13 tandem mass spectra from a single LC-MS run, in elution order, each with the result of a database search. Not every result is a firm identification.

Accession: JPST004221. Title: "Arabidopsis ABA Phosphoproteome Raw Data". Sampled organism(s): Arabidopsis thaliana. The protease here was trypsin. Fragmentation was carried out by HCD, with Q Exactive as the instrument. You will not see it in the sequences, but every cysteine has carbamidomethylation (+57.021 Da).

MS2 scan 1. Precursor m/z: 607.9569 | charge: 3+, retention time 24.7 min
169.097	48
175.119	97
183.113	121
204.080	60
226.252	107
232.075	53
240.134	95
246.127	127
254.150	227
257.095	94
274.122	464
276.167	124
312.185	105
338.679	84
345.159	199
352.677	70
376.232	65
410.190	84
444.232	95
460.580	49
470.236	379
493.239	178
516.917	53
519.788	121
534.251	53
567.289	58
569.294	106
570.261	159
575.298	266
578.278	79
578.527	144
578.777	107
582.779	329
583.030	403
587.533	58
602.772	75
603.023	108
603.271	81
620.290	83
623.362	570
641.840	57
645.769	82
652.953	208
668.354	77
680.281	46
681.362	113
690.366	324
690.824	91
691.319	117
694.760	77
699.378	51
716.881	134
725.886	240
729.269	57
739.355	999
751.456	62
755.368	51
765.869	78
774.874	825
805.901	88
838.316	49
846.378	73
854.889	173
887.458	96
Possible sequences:
- ICAPPKTS(ph)PQKEETR [0.80]
- ICAPPKT(ph)SPQKEETR [0.20]
Peak identities for the first candidate: 169.097: int. AP, 175.119: y1, 204.080: int. CA-CO, 232.075: int. CA, 246.127: a2, 274.122: b2, 276.167: y2, 345.159: b3, 444.232: y7^2+, 493.239: y12^3+, 516.917: y13^3+, 534.251: y4, 570.261: y14^3+, 575.298: p-H3PO4^3+, 641.840: y11-H3PO4^2+, 690.366: y12-H3PO4^2+, 690.824: y11^2+, 691.319: y11^2+ isotope, 725.886: y13-H3PO4^2+, 739.355: y12^2+, 765.869: y13-H2O^2+, 774.874: y13^2+, 805.901: y14-H3PO4^2+, 846.378: y14-NH3^2+, 854.889: y14^2+, 887.458: y7

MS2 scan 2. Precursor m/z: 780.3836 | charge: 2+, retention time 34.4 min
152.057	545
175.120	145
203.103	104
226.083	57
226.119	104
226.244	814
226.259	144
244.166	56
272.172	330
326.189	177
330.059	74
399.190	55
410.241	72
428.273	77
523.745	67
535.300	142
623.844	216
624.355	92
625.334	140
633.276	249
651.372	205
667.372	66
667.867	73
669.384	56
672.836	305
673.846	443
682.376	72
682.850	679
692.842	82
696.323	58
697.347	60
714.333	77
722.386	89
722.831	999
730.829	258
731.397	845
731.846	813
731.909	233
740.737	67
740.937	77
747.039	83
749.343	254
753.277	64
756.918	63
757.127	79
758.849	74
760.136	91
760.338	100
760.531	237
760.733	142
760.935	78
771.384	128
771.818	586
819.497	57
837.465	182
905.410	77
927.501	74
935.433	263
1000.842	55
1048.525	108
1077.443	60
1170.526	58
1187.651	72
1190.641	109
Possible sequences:
- GASPQAISSKPPS(ph)PR [0.99]
Error: +1.4 ppm
Matched intensity: 27%
Bond coverage: 6 of 14
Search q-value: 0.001
Peak identities: 175.120: y1, 272.172: y2, 410.241: int. PQAI, 535.300: y5-H3PO4, 623.844: y12-H3PO4^2+, 625.334: b7, 633.276: y5, 667.372: y13-H3PO4^2+, 672.836: y12^2+, 731.397: p-H3PO4^2+, 771.384: p-H2O^2+, 837.465: y8-H3PO4, 927.501: b10, 935.433: y8, 1048.525: y9

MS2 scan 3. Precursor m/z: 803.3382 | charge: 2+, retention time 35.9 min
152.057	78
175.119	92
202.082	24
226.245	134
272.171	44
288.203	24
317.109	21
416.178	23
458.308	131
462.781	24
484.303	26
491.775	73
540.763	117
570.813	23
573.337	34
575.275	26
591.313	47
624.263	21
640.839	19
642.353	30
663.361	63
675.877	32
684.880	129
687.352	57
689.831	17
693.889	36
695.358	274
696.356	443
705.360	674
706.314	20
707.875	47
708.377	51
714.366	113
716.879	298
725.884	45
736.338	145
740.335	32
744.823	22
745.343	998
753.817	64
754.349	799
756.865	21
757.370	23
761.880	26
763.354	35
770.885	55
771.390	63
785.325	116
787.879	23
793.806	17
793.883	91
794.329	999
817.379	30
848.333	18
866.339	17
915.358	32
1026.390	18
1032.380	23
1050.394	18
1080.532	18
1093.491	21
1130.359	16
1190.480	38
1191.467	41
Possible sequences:
- ETQS(ph)PSRS(ph)DGLIR [0.98]
Error: +1.3 ppm
Matched intensity: 35%
Bond coverage: 7 of 12
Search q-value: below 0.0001
Peak identities: 175.119: y1, 288.203: y2, 458.308: y4, 491.775: y9-H3PO4^2+, 540.763: y9^2+, 573.337: y5, 575.275: y10-H3PO4^2+, 624.263: y10^2+, 642.353: y6-H3PO4, 689.831: y12-H3PO4^2+, 740.335: y6, 754.349: p-H3PO4^2+, 794.329: p-H2O^2+, 848.333: b7-H2O, 866.339: b7, 1050.394: b9-H3PO4, 1130.359: b9-H2O

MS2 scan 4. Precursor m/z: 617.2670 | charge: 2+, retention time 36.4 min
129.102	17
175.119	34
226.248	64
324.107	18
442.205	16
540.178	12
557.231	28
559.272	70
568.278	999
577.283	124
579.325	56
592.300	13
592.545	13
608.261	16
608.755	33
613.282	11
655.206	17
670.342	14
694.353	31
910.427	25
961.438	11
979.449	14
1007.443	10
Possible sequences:
- RS(ph)TDDLSGFR [0.98]
Error: +0.6 ppm
Matched intensity: 80%
Bond coverage: 4 of 9
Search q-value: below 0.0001
Peak identities: 175.119: y1, 324.107: b2, 442.205: b4-H3PO4, 540.178: b4, 557.231: b5-H3PO4, 568.278: p-H3PO4^2+, 579.325: y5, 608.261: p-H2O^2+, 608.755: p-NH3^2+, 655.206: b5, 694.353: y6, 910.427: y8, 961.438: b9-H3PO4, 979.449: y9-H3PO4

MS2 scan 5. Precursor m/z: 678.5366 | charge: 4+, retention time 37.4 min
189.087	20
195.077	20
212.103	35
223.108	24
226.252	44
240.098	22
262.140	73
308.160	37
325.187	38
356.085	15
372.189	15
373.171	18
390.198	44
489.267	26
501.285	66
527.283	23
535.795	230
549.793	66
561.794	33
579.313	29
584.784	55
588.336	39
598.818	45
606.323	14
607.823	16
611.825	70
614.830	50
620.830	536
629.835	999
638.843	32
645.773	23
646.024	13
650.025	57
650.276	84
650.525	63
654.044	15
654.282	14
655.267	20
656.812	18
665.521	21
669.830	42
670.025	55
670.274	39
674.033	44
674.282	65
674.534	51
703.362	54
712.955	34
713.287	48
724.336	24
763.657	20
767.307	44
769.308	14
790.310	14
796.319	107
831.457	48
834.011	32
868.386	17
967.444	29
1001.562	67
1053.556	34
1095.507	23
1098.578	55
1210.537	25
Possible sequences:
- NPLSYDTQGRDSS(ph)VEEESEHSHK [0.25]
- NPLSYDTQGRDS(ph)SVEEESEHSHK [0.20]
- NPLS(ph)YDTQGRDSSVEEESEHSHK [0.20]
- NPLSY(ph)DTQGRDSSVEEESEHSHK [0.10]
Peak identities for the first candidate: 195.077: b2-NH3, 212.103: b2, 308.160: b3-NH3, 325.187: b3, 650.025: y22^4+, 650.276: y22^4+ isotope, 650.525: y22^4+ 2nd isotope, 654.044: p-H3PO4^4+, 674.033: p-H2O^4+, 674.282: p-NH3^4+, 674.534: p-NH3^4+ isotope, 712.955: y18^3+, 713.287: y18^3+ isotope, 724.336: y6, 767.307: y19^3+, 796.319: y20^3+, 834.011: y21^3+, 1210.537: y10

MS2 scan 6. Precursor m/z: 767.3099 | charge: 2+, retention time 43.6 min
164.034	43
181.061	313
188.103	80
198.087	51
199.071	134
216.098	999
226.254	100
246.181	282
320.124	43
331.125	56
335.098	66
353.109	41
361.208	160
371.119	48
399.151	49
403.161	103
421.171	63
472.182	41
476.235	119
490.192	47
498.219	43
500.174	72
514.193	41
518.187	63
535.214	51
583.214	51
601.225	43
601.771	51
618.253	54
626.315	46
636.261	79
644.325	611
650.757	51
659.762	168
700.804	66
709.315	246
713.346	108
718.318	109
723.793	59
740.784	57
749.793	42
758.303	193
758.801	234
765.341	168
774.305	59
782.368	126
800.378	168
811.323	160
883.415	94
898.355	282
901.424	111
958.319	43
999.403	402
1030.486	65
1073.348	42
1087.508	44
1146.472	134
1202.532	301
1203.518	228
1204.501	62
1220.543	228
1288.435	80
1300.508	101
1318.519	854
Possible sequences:
- SQICLS(ph)FY(ph)EVK [0.90]
Error: +1.9 ppm
Matched intensity: 44%
Bond coverage: 4 of 10
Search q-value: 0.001
Peak identities: 188.103: a2, 198.087: b2-H2O, 199.071: b2-NH3, 216.098: b2, 246.181: y2, 472.182: b4-NH3, 601.225: y4-NH3, 618.253: y4, 650.757: y9-H2O^2+, 659.762: y9^2+, 718.318: p-H3PO4^2+, 723.793: y10^2+, 758.303: p-H2O^2+, 758.801: p-NH3^2+, 898.355: b7-H2O, 1220.543: y9-H3PO4, 1288.435: b9, 1300.508: y9-H2O, 1318.519: y9

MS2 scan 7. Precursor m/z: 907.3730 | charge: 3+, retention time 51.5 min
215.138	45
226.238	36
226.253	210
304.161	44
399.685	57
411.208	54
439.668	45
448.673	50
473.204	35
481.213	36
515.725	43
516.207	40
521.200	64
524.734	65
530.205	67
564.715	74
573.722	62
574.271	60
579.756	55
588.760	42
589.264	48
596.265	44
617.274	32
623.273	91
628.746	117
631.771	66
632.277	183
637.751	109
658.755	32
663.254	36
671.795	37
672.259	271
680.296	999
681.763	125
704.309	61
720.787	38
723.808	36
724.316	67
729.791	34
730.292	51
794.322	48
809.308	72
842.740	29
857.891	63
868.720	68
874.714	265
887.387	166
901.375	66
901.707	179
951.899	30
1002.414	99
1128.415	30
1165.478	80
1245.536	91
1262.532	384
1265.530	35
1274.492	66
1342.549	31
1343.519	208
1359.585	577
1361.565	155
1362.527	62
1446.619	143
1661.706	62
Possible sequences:
- RANS(ph)YHSYSQSPPYDYQYEER [0.99]
Error: -0.2 ppm
Matched intensity: 74%
Bond coverage: 12 of 20
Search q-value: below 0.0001
Peak identities: 304.161: y2, 399.685: b7-H3PO4^2+, 411.208: b4-H3PO4, 439.668: b7-H2O^2+, 448.673: b7^2+, 473.204: int. PPYD, 481.213: b8-H3PO4^2+, 521.200: b8-H2O^2+, 524.734: b9-H3PO4^2+, 530.205: b8^2+, 564.715: b9-H2O^2+, 573.722: b9^2+, 574.271: b5-H3PO4, 588.760: b10-H3PO4^2+, 589.264: b10-H3PO4^2+ isotope, 596.265: y4, 628.746: b10-H2O^2+, 631.771: y9^2+, 632.277: b11-H3PO4^2+, 637.751: b10^2+, 680.296: y10^2+, 720.787: b12-H2O^2+, 723.808: y11^2+, 729.791: b12^2+, 730.292: b12^2+ isotope, 809.308: b6, 874.714: p-H3PO4^3+, 887.387: y6, 901.375: p-H2O^3+, 901.707: p-H2O^3+ isotope, 1002.414: y7, 1128.415: b9-H2O, 1165.478: y8, 1262.532: y9, 1274.492: b10, 1342.549: y10-NH3, 1343.519: b11-H2O, 1359.585: y10, 1446.619: y11, 1661.706: y13

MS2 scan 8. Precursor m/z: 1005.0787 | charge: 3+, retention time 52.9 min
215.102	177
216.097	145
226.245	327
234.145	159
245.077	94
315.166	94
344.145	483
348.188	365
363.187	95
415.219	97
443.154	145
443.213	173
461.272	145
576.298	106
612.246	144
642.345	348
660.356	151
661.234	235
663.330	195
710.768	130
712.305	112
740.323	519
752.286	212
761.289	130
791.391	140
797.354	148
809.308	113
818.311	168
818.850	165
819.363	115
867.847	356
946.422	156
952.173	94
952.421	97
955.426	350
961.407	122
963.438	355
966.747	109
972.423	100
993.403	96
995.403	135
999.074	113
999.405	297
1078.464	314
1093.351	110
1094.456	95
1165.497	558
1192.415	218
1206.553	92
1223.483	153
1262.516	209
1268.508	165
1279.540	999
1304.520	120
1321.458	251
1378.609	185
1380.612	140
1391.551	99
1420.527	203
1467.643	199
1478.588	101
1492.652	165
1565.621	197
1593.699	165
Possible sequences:
- AES(ph)ET(ph)GTKEVEVTNVNSDGDQSDINSK [0.45]
- AES(ph)ETGT(ph)KEVEVTNVNSDGDQSDINSK [0.35]
- AESET(ph)GT(ph)KEVEVTNVNSDGDQSDINSK [0.20]
Peak identities for the first candidate: 216.097: int. TN, 234.145: y2, 315.166: int. VTN, 348.188: y3, 461.272: y4, 576.298: y5, 612.246: b11-H3PO4^2+, 661.234: b11^2+, 663.330: y6, 710.768: b12^2+, 712.305: b13-H3PO4^2+, 752.286: b13-H2O^2+, 761.289: b13^2+, 791.391: y7, 797.354: y15^2+, 809.308: b14-H2O^2+, 818.311: b14^2+, 867.847: b15^2+, 952.421: y18-NH3^2+, 963.438: y9, 972.423: p-H3PO4^3+, 999.074: p-H2O^3+, 999.405: p-NH3^3+, 1078.464: y10, 1093.351: b9, 1165.497: y11, 1192.415: b10, 1223.483: b11-H3PO4, 1262.516: y12-NH3, 1279.540: y12, 1321.458: b11, 1378.609: y13, 1420.527: b12, 1492.652: y14, 1593.699: y15

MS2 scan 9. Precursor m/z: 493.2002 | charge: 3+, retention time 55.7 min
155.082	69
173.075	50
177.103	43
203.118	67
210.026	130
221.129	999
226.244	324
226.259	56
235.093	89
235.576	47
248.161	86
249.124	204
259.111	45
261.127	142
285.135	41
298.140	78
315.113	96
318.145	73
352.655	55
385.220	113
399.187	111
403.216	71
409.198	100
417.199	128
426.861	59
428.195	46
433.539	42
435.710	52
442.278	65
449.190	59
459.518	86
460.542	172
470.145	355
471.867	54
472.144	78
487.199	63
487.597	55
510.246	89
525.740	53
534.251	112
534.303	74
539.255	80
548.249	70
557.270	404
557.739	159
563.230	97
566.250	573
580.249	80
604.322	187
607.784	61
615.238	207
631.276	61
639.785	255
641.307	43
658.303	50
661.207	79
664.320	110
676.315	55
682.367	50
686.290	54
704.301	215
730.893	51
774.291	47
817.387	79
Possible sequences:
- TFS(ph)MNLM(ox)GDHTK [0.99]
Error: +0.6 ppm
Matched intensity: 56%
Bond coverage: 7 of 11
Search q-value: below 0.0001
Peak identities: 221.129: a2, 248.161: y2, 249.124: b2, 261.127: int. LM(ox), 318.145: b3-H3PO4, 352.655: y6^2+, 385.220: y3, 409.198: y7^2+, 449.190: b4-H3PO4, 459.518: y11^3+, 460.542: p-H3PO4^3+, 471.867: p-CH4SO^3+, 487.199: p-H2O^3+, 539.255: y5-H2O, 557.270: y5, 563.230: b5-H3PO4, 566.250: y10-H3PO4^2+, 615.238: y10^2+, 639.785: y11-H3PO4^2+, 661.207: b5, 676.315: b6-H3PO4, 686.290: y6-H2O, 704.301: y6, 774.291: b6, 817.387: y7

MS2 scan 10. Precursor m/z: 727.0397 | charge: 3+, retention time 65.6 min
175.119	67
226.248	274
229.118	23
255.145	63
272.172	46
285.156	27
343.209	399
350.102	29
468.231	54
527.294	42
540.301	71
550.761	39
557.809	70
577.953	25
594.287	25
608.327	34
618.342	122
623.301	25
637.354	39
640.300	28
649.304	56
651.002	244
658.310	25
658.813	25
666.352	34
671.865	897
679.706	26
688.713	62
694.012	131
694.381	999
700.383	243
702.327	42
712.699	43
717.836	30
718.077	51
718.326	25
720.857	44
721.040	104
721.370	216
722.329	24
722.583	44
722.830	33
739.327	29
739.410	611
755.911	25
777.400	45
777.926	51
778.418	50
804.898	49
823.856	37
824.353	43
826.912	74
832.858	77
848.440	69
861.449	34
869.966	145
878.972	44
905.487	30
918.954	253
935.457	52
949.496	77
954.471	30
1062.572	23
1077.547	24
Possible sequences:
- LDAARPTTPRPPS(ph)PLADAPR [0.90]
Error: +1.2 ppm
Matched intensity: 67%
Bond coverage: 8 of 19
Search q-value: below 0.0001
Peak identities: 175.119: y1, 229.118: b2, 255.145: y2-NH3, 272.172: y2, 343.209: y3, 527.294: b5, 540.301: b10^2+, 550.761: y10^2+, 637.354: b12^2+, 651.002: y18^3+, 671.865: b13-H3PO4^2+, 694.381: p-H3PO4^3+, 720.857: b13^2+, 721.040: p-H2O^3+, 721.370: p-NH3^3+, 739.410: y7, 777.926: y15-H3PO4^2+, 826.912: y15^2+, 869.966: b17-H3PO4^2+, 905.487: b9-H2O, 918.954: b17^2+, 954.471: b18^2+, 1062.572: b10-NH3

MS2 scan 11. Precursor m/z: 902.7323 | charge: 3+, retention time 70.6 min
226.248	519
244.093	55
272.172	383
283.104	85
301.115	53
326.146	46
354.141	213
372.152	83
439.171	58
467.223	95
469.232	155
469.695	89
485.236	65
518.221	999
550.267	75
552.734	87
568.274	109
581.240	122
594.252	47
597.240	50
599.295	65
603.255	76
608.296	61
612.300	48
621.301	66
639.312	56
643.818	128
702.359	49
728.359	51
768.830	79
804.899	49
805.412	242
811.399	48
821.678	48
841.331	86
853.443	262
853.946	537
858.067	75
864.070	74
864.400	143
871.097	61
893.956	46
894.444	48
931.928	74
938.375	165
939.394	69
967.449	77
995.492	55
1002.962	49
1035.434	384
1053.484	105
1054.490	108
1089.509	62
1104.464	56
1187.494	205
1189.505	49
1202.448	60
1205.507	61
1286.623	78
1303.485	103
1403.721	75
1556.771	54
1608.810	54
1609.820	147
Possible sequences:
- ENGALTAATTTTTAVTS(ph)PPPM(ox)ASS(ph)PR [0.98]
Error: +3.5 ppm
Matched intensity: 48%
Bond coverage: 13 of 25
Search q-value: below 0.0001
Peak identities: 244.093: b2, 272.172: y2, 283.104: b3-H2O, 301.115: b3, 354.141: b4-H2O, 372.152: b4, 439.171: y3, 467.223: b5-H2O, 469.232: y9-H3PO4^2+, 469.695: y8^2+, 485.236: b5, 518.221: y9^2+, 552.734: y10-H3PO4^2+, 568.274: b6-H2O, 597.240: y5, 603.255: y11-H3PO4^2+, 639.312: b7-H2O, 728.359: b8, 811.399: b9-H2O, 841.331: y7, 938.375: y8, 939.394: y17^2+, 1035.434: y9, 1104.464: y10-H3PO4, 1205.507: y11-H3PO4, 1286.623: b14-H2O, 1303.485: y11

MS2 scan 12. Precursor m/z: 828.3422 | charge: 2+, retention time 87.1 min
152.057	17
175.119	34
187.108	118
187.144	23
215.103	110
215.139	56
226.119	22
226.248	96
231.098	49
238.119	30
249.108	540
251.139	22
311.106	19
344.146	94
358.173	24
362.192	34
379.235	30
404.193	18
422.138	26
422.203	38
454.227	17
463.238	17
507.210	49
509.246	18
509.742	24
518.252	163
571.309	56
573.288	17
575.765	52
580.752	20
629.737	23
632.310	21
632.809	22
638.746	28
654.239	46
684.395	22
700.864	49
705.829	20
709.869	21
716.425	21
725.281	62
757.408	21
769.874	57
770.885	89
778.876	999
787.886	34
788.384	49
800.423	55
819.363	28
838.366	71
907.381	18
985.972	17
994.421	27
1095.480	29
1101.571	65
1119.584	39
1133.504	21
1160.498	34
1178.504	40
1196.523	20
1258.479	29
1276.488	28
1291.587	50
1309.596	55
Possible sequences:
- DVEYM(ox)ALS(ph)STTLTE [0.55]
- DVEYM(ox)ALSS(ph)TTLTE [0.35]
- DVEYM(ox)ALSST(ph)TLTE [0.05]
Peak identities for the first candidate: 187.108: a2, 215.103: b2, 231.098: y2-H2O, 249.108: y2, 344.146: b3, 362.192: y3, 463.238: y4, 507.210: b4, 654.239: b5, 725.281: b6, 838.366: b7, 907.381: b8-H3PO4, 994.421: b9-H3PO4, 1196.523: b11-H3PO4, 1276.488: b11-H2O, 1309.596: b12-H3PO4

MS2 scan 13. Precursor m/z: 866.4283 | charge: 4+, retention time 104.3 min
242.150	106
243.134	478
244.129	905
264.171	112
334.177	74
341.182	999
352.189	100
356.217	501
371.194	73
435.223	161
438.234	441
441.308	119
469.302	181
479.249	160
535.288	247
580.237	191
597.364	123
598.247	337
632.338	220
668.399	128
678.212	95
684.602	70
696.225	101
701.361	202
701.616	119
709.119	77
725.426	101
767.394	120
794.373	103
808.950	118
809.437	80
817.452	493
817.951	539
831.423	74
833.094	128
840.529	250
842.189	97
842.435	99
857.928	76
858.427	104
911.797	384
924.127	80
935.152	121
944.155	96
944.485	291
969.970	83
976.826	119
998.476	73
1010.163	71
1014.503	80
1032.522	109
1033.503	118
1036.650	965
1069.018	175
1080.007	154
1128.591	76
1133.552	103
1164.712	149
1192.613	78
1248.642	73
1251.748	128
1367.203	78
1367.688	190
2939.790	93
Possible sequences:
- LELLQAQSCPDAITNHVHLLQNPAS(ph)PPPPPQ [0.90]
Error: +1.1 ppm
Matched intensity: 38%
Bond coverage: 12 of 30
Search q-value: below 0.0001
Peak identities: 243.134: b2, 244.129: y2, 341.182: y3, 356.217: b3, 438.234: y4, 441.308: a4, 469.302: b4, 535.288: y5, 597.364: b5, 632.338: y6, 668.399: b6, 701.361: y7-H3PO4, 1014.503: b18^2+, 1248.642: b22^2+, 1367.203: b25-H3PO4^2+